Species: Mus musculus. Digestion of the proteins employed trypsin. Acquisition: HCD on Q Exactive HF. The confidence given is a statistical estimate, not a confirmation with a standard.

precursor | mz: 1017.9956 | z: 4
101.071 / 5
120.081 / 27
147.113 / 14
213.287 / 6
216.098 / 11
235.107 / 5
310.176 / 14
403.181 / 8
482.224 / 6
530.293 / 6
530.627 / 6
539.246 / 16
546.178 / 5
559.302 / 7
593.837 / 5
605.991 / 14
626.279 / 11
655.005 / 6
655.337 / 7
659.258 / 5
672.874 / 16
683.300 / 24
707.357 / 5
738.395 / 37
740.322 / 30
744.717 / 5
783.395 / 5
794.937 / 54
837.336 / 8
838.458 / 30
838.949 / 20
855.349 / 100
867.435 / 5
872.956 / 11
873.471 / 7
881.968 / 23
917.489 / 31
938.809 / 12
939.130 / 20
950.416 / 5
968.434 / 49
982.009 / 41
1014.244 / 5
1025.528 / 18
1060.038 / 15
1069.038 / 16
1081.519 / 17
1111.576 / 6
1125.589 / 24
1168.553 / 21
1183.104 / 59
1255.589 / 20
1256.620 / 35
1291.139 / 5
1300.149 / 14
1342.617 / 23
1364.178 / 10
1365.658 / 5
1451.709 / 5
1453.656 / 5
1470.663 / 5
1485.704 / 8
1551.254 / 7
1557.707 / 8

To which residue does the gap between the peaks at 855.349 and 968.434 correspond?
Difference 113.085, in line with leucine or isoleucine (L/I) (residue mass 113.084).

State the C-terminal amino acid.
K (lysine).

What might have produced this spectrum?
RSALAPRLAYSSAMLSSAESSLDFSQSSSLLN(+0.98)GGSGGDYK, confident

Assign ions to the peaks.
101.07 -> Q immonium; 120.08 -> F immonium; 147.11 -> y1; 216.10 -> SQ internal; 235.11 -> AY internal; 310.18 -> y2; 403.18 -> SSLD internal; 482.22 -> y4; 530.29 -> b15 3+; 530.63 -> b15 3+ isotope; 539.25 -> y5; 559.30 -> b16 3+; 593.84 -> b11 2+; 626.28 -> y6; 655.01 -> b19 3+; 655.34 -> b19 3+ isotope; 672.87 -> b13 2+; 683.30 -> y7; 738.40 -> b14 2+; 740.32 -> y8; 794.94 -> b15 2+; 837.34 -> y9-H2O; 838.46 -> b16 2+; 855.35 -> y9; 872.96 -> b17-H2O 2+; 881.97 -> b17 2+; 917.49 -> b18 2+; 938.81 -> b27 3+; 950.42 -> y10-H2O; 968.43 -> y10; 982.01 -> b19 2+; 1025.53 -> b20 2+; 1060.04 -> b21-H2O 2+; 1069.04 -> b21 2+; 1081.52 -> y11; 1125.59 -> b22 2+; 1168.55 -> y12; 1183.10 -> b23 2+; 1255.59 -> y13; 1256.62 -> b24 2+; 1291.14 -> b25-H2O 2+; 1300.15 -> b25 2+; 1342.62 -> y14; 1364.18 -> b26 2+; 1453.66 -> y15-NH3; 1470.66 -> y15; 1485.70 -> b29-H2O 2+; 1551.25 -> b30 2+; 1557.71 -> y16

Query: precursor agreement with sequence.
Since the calculated m/z is 1017.9918, the error works out to +3.7 ppm.

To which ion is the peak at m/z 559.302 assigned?
The ion b16 3+ accounts for m/z 559.302: the first 16 residues (RSALAPRLAYSSAMLS), charge 3+.

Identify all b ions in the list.
b11, b13, b14, b15, b16, b17, b18, b19, b20, b21, b22, b23, b24, b25, b26, b27 and b30.